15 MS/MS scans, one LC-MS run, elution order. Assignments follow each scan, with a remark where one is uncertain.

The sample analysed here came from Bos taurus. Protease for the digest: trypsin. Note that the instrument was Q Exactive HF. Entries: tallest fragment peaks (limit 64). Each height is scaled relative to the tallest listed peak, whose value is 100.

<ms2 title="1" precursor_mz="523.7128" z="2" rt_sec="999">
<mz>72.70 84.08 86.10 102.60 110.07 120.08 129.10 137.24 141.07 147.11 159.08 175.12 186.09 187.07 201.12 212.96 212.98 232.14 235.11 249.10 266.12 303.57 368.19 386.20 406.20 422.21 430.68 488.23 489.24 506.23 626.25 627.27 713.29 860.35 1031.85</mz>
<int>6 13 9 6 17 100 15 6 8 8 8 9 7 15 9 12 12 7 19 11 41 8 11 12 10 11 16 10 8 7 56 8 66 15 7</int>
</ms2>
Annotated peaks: 120.08 (imm. F); 713.29 (y7); 626.25 (y6); 235.11 (int(FS)); 430.68 (y8++); 187.07 (b2); 860.35 (y8); 406.20 (y4); 175.12 (y1); 159.08 (a2); 232.14 (y2)
Assignment: ADFSGM[Dioxidation]SSGR, highly likely
Modified residues: dioxidation on M6
Calculated mass: 1045.4135 Da
Precursor error: -2.3 ppm
Order not fixed by the main ion series: A1-D2, G5-M6

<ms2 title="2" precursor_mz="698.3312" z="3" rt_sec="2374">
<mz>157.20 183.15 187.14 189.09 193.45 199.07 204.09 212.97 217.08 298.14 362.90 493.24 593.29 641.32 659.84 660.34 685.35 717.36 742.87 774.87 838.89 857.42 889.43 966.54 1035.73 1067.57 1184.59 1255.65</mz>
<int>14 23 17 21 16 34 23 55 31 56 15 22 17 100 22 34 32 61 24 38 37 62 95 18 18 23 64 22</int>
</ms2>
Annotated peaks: 889.43 (y16++); 857.42 (y16-CH4SO++); 717.36 (y13++); 298.14 (b3-H2O); 774.87 (y14++); 838.89 (y15++); 660.34 (y12++ isotope); 199.07 (b2-H2O); 685.35 (y13-CH4SO++); 217.08 (b2); 742.87 (y14-CH4SO++); 659.84 (y12++); 493.24 (y4); 189.09 (a2)
Assignment: DTVTQDN[Deamidated]GIRPSSLDQM[Oxidation]AK, about even

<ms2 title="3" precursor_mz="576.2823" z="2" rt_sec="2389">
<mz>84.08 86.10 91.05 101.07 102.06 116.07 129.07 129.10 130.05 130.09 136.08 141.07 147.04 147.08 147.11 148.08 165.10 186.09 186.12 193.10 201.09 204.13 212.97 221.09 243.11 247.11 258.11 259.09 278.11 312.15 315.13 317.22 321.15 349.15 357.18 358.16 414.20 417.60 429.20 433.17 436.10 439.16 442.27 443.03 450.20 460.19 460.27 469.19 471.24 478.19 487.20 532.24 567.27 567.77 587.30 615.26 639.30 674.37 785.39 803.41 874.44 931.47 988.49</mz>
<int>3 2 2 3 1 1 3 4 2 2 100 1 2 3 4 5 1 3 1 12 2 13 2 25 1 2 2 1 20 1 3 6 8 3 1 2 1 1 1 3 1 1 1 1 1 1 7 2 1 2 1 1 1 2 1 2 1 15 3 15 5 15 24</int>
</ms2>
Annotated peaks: 136.08 (imm. Y); 221.09 (b2); 988.49 (y10); 278.11 (b3); 931.47 (y9); 674.37 (y6); 803.41 (y7); 204.13 (y2); 193.10 (a2); 321.15 (a4); 460.27 (y4); 317.22 (y3); 874.44 (y8); 147.11 (y1); 129.10 (y1-H2O); 129.07 (int(GA)); 349.15 (b4); 315.13 (int(GGAE)); 84.08 (imm. K-NH3); 186.09 (int(GGA)); 101.07 (int(GA-CO)); 86.10 (imm. L/I); 478.19 (b5); 358.16 (int(VDE[Methyl])); 258.11 (int(GAE)); 567.77 (p-NH3++); 201.09 (int(AE)); 130.09 (y1-NH3); 259.09 (int(DE[Methyl])); 102.06 (imm. E); 567.27 (p-H2O++); 442.27 (y4-H2O); 487.20 (int(EVDE[Methyl])); 450.20 (a5); 357.18 (int(GAEV)); 186.12 (y2-H2O); 471.24 (int(VDE[Methyl]L)); 429.20 (int(DE[Methyl]LG))
Assignment: YGGAEVDE[Methyl]LGK, highly likely
Modified residues: methylation on E8
Calculated mass: 1150.5506 Da
Precursor error: -0.5 ppm
Order not fixed by the main ion series: V6-D7

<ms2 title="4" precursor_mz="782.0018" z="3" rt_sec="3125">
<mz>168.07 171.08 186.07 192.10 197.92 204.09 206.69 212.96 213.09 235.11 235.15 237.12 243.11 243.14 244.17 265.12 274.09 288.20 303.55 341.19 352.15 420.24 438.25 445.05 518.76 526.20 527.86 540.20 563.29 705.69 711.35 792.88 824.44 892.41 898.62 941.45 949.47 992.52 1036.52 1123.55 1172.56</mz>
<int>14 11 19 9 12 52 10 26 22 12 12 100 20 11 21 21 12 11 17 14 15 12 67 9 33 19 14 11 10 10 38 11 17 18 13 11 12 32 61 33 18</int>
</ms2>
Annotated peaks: 237.12 (a2); 438.25 (y4); 1036.52 (y9); 711.35 (y6); 1123.55 (y10); 518.76 (y9++); 213.09 (int(PD)); 265.12 (b2); 824.44 (y7); 352.15 (b3); 341.19 (y3); 420.24 (y4-H2O)
Assignment: TYSEC[Propionamide]EDGTYSPDISWPHGK isolated at M+1, highly likely
Modified residues: propionamide on C5
Calculated mass: 2341.9797 Da
Order not fixed by the main ion series: T1-Y2, E4-Y10, P12-D13, S15-W16, H18-K20

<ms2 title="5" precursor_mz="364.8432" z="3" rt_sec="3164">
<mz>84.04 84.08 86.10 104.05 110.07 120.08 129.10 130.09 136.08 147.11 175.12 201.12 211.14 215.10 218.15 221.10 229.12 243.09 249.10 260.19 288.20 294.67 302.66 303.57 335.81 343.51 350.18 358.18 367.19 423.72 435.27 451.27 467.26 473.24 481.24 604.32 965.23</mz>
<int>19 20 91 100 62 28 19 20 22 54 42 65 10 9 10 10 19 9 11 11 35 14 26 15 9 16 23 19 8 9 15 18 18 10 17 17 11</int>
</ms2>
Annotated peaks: 104.05 (imm. M); 86.10 (imm. L/I); 201.12 (int(DL-CO)); 110.07 (imm. H); 175.12 (y1); 288.20 (y2); 302.66 (y4++); 136.08 (imm. Y); 358.18 (y5-H2O++); 84.04 (imm. E-H2O); 229.12 (int(DL)); 451.27 (y3); 604.32 (y4); 481.24 (y7++); 423.72 (y6++); 367.19 (y5++)
Assignment: MDLEH[Oxidation]YLR, more likely than not

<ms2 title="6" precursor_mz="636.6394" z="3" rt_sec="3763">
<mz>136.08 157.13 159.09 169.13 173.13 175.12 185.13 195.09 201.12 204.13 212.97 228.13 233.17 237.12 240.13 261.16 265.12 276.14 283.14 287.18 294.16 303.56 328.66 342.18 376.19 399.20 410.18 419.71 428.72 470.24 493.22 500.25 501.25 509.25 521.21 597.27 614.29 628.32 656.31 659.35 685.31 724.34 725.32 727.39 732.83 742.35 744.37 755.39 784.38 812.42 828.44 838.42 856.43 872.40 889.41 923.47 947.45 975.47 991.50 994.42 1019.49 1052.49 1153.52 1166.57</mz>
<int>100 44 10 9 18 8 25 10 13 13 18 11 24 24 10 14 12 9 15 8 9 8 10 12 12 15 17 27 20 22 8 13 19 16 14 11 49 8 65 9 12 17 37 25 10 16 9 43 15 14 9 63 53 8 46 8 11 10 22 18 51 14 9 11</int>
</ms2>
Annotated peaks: 136.08 (imm. Y); 656.31 (b5); 838.42 (b7-H2O); 856.43 (b7); 1019.49 (b8); 614.29 (y6); 889.41 (y8); 755.39 (b6); 725.32 (y7-NH3); 419.71 (b7-H2O++); 727.39 (a6); 237.12 (int(TY-CO)); 470.24 (b4); 991.50 (a8); 428.72 (b7++); 501.25 (b8-H2O++); 173.13 (int(VT-CO)); 410.18 (int(NTGH)); 724.34 (y7-H2O); 742.35 (y7); 784.38 (y13++); 399.20 (y4); 1052.49 (y9); 201.12 (int(VT)); 500.25 (y5); 342.18 (y3); 265.12 (int(TY)); 1166.57 (b9); 597.27 (y6-NH3); 328.66 (b5++); 159.09 (imm. W); 195.09 (int(GH)); 828.44 (a7); 1153.52 (y10); 276.14 (int(FQ)); 294.16 (int(GHV)); 872.40 (y8-NH3)
Assignment: RPSEWVTYFQNTGHVS, almost certain
Modified residues: none
Calculated mass: 1906.8962 Da
Precursor error: +0.1 ppm
Peptide ends: one end was not made by the enzyme
Order not fixed by the main ion series: R1-S3, H14-S16

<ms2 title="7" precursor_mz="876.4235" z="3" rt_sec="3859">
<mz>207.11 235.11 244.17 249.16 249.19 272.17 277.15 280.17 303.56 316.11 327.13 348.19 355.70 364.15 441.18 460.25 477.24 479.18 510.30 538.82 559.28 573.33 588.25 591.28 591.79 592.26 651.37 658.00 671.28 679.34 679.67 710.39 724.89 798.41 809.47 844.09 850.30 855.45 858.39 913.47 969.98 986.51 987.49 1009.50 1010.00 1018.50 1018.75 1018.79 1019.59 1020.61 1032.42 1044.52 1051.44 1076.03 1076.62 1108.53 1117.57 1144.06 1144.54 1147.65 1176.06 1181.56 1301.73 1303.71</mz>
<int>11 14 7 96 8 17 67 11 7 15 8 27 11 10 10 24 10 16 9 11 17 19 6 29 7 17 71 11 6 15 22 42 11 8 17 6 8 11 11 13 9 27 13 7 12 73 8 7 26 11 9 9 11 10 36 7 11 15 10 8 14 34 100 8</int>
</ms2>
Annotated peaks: 1301.73 (y13); 249.16 (a2); 1018.50 (y19++); 651.37 (y13++); 277.15 (b2); 710.39 (y6); 1076.62 (y10); 348.19 (b3); 1019.59 (y9); 460.25 (y4); 573.33 (y5); 592.26 (b5); 272.17 (y2); 809.47 (y7); 479.18 (int(YAED)); 316.11 (int(AED)); 1144.06 (y22-CH4SO++); 235.11 (int(YA)); 1176.06 (y22++); 1010.00 (y19-NH3++); 724.89 (y14++); 538.82 (y10++); 207.11 (int(YA-CO)); 855.45 (y16++); 355.70 (y6++); 364.15 (int(YAE)); 441.18 (int(PNN[Deamidated]N)); 477.24 (b4); 1076.03 (y20++); 969.98 (y18++); 1032.42 (b9); 510.30 (y9++); 327.13 (int(DPN)); 1147.65 (y11); 798.41 (y15++); 1009.50 (y19-H2O++); 588.25 (int(PNN[Deamidated]NF))
Assignment: IYAEDPNN[Deamidated]NFM[Oxidation]PGAGPLVHLSTPR, about even; IYAEDPN[Deamidated]NNFM[Oxidation]PGAGPLVHLSTPR, less likely; IYAEDPNNN[Deamidated]FM[Oxidation]PGAGPLVHLSTPR, less likely
Too few site-determining ions to place the modification firmly.

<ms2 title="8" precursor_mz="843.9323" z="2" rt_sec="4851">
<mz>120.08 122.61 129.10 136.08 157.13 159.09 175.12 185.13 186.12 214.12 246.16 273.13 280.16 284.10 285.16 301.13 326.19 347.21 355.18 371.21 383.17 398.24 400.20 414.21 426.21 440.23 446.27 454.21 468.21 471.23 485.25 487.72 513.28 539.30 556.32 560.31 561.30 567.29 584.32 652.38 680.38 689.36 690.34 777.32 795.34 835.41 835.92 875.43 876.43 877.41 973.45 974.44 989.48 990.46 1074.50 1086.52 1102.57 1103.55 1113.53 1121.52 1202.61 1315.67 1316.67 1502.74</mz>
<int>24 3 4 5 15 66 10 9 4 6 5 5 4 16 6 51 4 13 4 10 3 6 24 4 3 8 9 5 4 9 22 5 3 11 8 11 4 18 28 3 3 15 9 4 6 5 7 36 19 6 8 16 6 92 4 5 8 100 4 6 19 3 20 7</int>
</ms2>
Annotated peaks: 1103.55 (y9); 990.46 (y8); 159.09 (imm. W); 301.13 (int(WN)); 875.43 (y7); 584.32 (b5); 400.20 (int(WNV)); 485.25 (b4); 1316.67 (y11); 1202.61 (y10); 567.29 (b5-NH3); 157.13 (a2); 689.36 (y6); 347.21 (y3); 560.31 (y5); 175.12 (y1); 371.21 (b3); 185.13 (b2); 446.27 (y4); 556.32 (a5); 1502.74 (y12); 835.92 (p-NH3++ isotope); 214.12 (int(NV)); 835.41 (p-NH3++); 273.13 (int(WN-CO)); 1086.52 (y9-NH3); 246.16 (y2); 414.21 (int(IWN)); 186.12 (int(NV-CO)); 513.28 (int(IWNV)); 680.38 (b6-NH3)
Assignment: AIWNVIN[Deamidated]WENVTAR, highly likely; AIWNVINWEN[Deamidated]VTAR, less likely
Too few site-determining ions to place the modification firmly.
Modified residues: deamidation on N7
Calculated mass: 1685.8526 Da
Precursor error: -1.5 ppm
Order not fixed by the main ion series: A1-I2

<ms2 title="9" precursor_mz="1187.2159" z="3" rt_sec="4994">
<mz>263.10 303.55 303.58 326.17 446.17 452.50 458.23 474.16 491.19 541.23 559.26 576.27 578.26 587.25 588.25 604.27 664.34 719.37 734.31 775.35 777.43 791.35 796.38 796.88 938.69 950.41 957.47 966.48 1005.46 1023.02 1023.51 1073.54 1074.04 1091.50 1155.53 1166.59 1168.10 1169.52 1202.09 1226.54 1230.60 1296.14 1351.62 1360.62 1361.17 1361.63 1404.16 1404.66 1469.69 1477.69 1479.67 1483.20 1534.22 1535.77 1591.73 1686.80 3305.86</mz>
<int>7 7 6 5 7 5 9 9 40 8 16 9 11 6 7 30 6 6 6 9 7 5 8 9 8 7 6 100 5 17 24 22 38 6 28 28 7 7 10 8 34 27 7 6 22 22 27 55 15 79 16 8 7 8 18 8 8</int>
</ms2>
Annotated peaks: 966.48 (y18++); 1477.69 (y27++); 1404.66 (y26++ isotope); 491.19 (b4); 1074.04 (y20++ isotope); 1230.60 (y23++); 604.27 (b5); 1155.53 (y11); 1166.59 (y21++); 1296.14 (y24++); 1404.16 (y26++); 1073.54 (y20++); 1591.73 (y15); 1023.02 (y19++); 578.26 (y11++); 1202.09 (b21++); 474.16 (b4-NH3); 576.27 (a5); 796.88 (y15++ isotope); 458.23 (y4); 775.35 (y7); 796.38 (y15++); 1226.54 (b11); 1534.22 (y28++); 263.10 (b2); 664.34 (int(PSRPPE)); 957.47 (y18-H2O++); 734.31 (b6-NH3); 587.25 (b5-NH3)
Assignment: DFNNIFSEMGAWTLPSRPPELPGPESETPGER isolated at M+2, highly likely
Modified residues: none
Calculated mass: 3556.6569 Da
Order not fixed by the main ion series: D1-F2, S7-E8, G10-A11, P15-R17, P18-L21, P22-E25, S26-T28, P29-R32

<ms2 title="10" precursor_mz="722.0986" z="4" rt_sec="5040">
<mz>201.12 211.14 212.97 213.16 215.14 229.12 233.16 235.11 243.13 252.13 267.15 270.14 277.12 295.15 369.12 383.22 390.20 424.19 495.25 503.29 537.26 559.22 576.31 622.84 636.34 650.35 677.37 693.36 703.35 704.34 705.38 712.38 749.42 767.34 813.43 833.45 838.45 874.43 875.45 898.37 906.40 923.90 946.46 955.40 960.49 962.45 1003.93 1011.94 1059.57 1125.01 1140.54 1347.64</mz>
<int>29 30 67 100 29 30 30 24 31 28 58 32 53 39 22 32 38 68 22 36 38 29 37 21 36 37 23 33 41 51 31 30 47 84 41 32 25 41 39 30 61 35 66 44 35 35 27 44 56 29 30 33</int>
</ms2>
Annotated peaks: 213.16 (b2); 767.34 (y12++); 424.19 (int(FFE)); 749.42 (b6); 1011.94 (y16++); 955.40 (y15++); 390.20 (int(FEL)); 576.31 (y4); 636.34 (b5); 503.29 (int(FELI)); 962.45 (y7); 1125.01 (y18++)
Assignment: VIFFELILDNM[Oxidation]GEQEQEQEDWKK isolated at M+1, highly likely
Modified residues: oxidation on M11
Calculated mass: 2883.3637 Da
Order not fixed by the main ion series: V1-I2, F3-E5, D9-M11, G12-Q16, E17-E19, D20-K23

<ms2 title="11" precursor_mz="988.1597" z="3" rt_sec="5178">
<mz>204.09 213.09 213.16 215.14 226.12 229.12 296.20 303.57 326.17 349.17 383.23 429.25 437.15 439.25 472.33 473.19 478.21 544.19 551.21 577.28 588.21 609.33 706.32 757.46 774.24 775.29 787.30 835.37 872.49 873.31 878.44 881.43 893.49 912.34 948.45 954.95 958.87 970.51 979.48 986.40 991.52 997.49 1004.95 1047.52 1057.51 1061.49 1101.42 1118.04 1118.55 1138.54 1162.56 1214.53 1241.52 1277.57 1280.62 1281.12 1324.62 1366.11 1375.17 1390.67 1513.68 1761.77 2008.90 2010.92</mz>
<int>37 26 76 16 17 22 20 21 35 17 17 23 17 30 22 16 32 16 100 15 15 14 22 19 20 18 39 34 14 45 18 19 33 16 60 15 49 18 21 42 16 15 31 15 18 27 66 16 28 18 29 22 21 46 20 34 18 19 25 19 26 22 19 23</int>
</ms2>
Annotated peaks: 213.16 (b2); 1281.12 (y22++ isotope); 1004.95 (y17++); 1061.49 (y18++); 1241.52 (y10); 296.20 (b3-H2O); 1280.62 (y22++); 2008.90 (y17); 775.29 (y6); 383.23 (b4-H2O); 1118.04 (y19++)
Assignment: VITSPDLLITFTFGTLSLEHHDDC[Propionamide]SK isolated at M+2, highly likely
Modified residues: propionamide on C24
Calculated mass: 2959.4637 Da
Order not fixed by the main ion series: V1-I2, T3-S4, P5-L7, T10-L16, S17-H20, H21-K26

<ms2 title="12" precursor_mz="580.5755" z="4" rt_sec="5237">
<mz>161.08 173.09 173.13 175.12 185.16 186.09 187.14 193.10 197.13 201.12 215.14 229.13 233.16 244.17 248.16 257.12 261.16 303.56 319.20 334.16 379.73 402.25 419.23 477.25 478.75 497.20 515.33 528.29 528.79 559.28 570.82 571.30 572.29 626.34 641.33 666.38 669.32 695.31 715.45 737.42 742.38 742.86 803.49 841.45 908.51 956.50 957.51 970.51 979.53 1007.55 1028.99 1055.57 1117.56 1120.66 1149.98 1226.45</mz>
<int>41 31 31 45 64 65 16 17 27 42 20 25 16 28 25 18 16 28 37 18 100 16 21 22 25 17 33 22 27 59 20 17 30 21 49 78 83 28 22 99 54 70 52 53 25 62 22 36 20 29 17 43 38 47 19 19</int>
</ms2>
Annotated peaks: 737.42 (y7); 666.38 (y6); 185.16 (a2); 956.50 (b10); 1055.57 (b11); 319.20 (y3); 248.16 (y2); 478.75 (b10++); 528.29 (b11++); 419.23 (int(LASF)); 626.34 (b13-H2O++); 979.53 (y9); 571.30 (b5)
Assignment: VLDKDGVSAAVITAELASFLATK, highly likely
Modified residues: none
Calculated mass: 2318.2733 Da
Precursor error: -0.2 ppm
Peptide ends: one end was not made by the enzyme
Order not fixed by the main ion series: V1-D5, G6-A10, I12-A14, E15-L16, S18-L20, T22-K23

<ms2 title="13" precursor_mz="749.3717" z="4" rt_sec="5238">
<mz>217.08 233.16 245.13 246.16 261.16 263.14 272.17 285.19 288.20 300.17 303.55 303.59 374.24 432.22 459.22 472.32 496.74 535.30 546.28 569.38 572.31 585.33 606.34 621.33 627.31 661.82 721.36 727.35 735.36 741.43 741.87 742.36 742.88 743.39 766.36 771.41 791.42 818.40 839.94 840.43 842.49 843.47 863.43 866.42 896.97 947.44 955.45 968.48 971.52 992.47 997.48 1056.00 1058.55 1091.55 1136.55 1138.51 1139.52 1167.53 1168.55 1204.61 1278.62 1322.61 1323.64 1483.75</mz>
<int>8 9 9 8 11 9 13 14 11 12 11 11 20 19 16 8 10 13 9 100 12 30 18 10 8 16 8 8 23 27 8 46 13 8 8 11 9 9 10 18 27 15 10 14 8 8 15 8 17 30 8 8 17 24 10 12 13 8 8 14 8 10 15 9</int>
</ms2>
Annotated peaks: 569.38 (y5); 741.43 (y7); 735.36 (b12++); 971.52 (y9); 1058.55 (y10); 661.82 (b11++); 285.19 (y5++); 1139.52 (b9 isotope); 272.17 (a2); 300.17 (b2); 1138.51 (b9); 288.20 (y2); 1136.55 (y21++); 472.32 (y4); 627.31 (y23++++); 1278.62 (y12)
Assignment: LWWPHSEAMIAFLMGYSETGDPALLR isolated at M+3, almost certain
Modified residues: none
Calculated mass: 2990.4459 Da
Order not fixed by the main ion series: L1-W2, P4-H5, S6-M9, I10-A11, L13-M14, G15-Y16, E18-T19, G20-D21, A23-L24, L25-R26

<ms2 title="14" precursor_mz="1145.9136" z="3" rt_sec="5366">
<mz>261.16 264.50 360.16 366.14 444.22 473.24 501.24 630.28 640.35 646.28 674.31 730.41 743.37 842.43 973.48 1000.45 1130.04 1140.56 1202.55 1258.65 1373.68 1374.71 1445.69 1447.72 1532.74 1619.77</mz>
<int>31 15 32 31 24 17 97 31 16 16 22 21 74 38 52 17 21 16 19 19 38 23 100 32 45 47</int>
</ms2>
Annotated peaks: 1445.69 (y13); 501.24 (y5); 743.37 (y7); 973.48 (y9); 1619.77 (y15); 1532.74 (y14); 1373.68 (b12); 842.43 (y8); 360.16 (int(PFD)); 630.28 (y6); 261.16 (b2); 444.22 (y4); 730.41 (b6); 1258.65 (b11); 473.24 (int(PFDI))
Assignment: FILDQITEGQLDWAALSSPFDIMVLEGPDGR isolated at M+2, highly likely
Modified residues: none
Calculated mass: 3432.6912 Da
Order not fixed by the main ion series: F1-I2, L3-I6, T7-L11, W13-L16, P19-I22, P28-R31

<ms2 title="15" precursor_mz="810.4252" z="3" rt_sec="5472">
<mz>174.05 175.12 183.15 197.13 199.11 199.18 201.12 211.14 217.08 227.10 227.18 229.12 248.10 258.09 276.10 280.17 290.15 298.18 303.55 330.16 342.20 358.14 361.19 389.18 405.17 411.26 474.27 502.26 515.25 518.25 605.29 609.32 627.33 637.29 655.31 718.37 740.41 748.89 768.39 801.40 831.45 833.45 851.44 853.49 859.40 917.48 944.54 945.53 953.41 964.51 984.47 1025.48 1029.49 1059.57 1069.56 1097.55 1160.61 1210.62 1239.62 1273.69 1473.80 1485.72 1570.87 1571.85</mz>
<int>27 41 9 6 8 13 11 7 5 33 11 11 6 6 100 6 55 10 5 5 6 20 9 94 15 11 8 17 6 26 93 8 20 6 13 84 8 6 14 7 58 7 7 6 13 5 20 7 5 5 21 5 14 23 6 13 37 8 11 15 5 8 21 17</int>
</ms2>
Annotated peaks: 276.10 (b2); 389.18 (b3); 605.29 (y5); 718.37 (y6); 831.45 (y7); 290.15 (y2); 175.12 (y1); 1160.61 (y10); 227.10 (int(PE)); 518.25 (y4); 1059.57 (y9); 1570.87 (y14); 944.54 (y8); 627.33 (int(PSLITD)); 358.14 (int(PEM)); 502.26 (b4); 405.17 (y3); 1273.69 (y11); 655.31 (int(PEMPSL)); 199.18 (int(IL-CO)); 859.40 (b7); 227.18 (int(IL)); 201.12 (int(SL)); 411.26 (int(PSLI)); 229.12 (int(DI)); 298.18 (int(PSL)); 361.19 (a3); 183.15 (int(LP-CO)); 199.11 (int(PE-CO)); 1485.72 (b13); 474.27 (a4); 211.14 (int(LP)); 258.09 (b2-H2O); 248.10 (a2); 342.20 (int(DIL)); 280.17 (int(PSL-H2O)); 1473.80 (y13); 217.08 (int(TD)); 964.51 (y17++); 330.16 (int(ITD)); 1025.48 (b9-H2O)
Assignment: GW[Dioxidation]ILPEMPSLITDILLSLDDR, highly likely
Modified residues: dioxidation on W2
Calculated mass: 2428.2560 Da
Precursor error: -0.9 ppm
Order not fixed by the main ion series: G1-W2, P5-M7, S9-L10